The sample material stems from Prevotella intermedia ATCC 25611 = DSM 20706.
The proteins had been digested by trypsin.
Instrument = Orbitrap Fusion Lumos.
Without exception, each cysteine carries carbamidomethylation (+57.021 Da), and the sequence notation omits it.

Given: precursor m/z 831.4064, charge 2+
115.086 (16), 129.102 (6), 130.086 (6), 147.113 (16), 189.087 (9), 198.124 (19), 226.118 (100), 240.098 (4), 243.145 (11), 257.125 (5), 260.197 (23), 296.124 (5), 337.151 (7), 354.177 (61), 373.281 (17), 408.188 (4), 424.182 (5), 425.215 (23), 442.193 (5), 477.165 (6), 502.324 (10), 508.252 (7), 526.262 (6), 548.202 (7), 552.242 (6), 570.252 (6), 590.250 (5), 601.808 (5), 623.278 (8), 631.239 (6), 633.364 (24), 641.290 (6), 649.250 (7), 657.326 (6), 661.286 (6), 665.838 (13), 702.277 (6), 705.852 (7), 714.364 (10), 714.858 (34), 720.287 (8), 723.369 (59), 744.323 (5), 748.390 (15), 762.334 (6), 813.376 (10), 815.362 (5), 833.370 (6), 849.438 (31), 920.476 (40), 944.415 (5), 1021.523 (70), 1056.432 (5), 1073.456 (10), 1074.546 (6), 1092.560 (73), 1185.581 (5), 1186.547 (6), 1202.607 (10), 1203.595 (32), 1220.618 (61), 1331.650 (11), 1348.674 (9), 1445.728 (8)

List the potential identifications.
DTPQQATATDMEILK
Confidence: 0.99
Other contenders: none

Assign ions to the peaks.
129.102 y_1-H2O, 130.086 y_1-NH3, 147.113 y_1, 189.087 a_2, 198.124 int PQ-CO, 226.118 int PQ, 257.125 int QQ, 260.197 y_2, 296.124 b_3-H2O, 354.177 int PQQ, 373.281 y_3, 424.182 b_4-H2O, 425.215 int PQQA, 442.193 b_4, 477.165 int TDME, 502.324 y_4, 526.262 int PQQAT, 552.242 b_5-H2O, 570.252 b_5, 601.808 y_11-H2O++, 623.278 b_6-H2O, 633.364 y_5, 641.290 b_6, 665.838 y_12-H2O++, 714.364 y_13-H2O++, 714.858 y_13-NH3++, 723.369 y_13++, 748.390 y_6, 813.376 b_8, 849.438 y_7, 920.476 y_8, 1021.523 y_9, 1074.546 y_10-H2O, 1092.560 y_10, 1202.607 y_11-H2O, 1203.595 y_11-NH3, 1220.618 y_11, 1331.650 y_12-NH3, 1348.674 y_12, 1445.728 y_13